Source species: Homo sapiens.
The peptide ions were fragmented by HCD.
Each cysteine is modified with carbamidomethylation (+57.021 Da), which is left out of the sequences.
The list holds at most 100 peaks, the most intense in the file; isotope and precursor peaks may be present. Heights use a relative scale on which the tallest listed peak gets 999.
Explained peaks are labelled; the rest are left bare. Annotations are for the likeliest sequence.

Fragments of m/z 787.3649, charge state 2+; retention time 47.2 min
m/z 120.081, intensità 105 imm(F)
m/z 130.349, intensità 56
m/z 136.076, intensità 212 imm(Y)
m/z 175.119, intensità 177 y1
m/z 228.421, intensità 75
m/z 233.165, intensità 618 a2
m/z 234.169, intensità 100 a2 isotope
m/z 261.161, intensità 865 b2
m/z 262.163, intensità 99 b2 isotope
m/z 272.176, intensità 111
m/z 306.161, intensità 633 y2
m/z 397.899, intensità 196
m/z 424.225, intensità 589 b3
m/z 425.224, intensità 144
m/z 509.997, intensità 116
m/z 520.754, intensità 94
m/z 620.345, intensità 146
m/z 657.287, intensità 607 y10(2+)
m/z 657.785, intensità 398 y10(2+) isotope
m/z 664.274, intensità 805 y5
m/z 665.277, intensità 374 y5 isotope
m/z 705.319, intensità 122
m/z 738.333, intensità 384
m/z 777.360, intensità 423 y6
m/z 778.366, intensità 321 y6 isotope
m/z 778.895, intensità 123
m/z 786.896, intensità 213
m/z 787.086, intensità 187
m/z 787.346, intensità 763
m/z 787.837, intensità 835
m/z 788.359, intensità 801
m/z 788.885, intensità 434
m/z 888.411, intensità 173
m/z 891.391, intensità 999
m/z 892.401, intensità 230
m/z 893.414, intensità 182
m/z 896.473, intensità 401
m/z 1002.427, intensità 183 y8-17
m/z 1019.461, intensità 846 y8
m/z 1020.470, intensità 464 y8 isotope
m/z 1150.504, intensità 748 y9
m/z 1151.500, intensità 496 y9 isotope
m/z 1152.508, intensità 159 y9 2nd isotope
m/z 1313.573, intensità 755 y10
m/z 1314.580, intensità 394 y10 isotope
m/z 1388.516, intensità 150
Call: LFYMQNIDQDMR
Estimated confidence: 0.99
Other candidates: none
Calculated monoisotopic mass: 1572.7065 Da | Share of listed intensity explained: 60% | Backbone bonds with an ion: 7 of 11 | Protein: Coiled-coil domain-containing protein 40 (CCDC40, Q4G0X9) | Residues: 401-412 | Precursor neutral mass: 1572.715 Da | Residues the ladder does not order: L1-F2, Q5-N6, D8-D10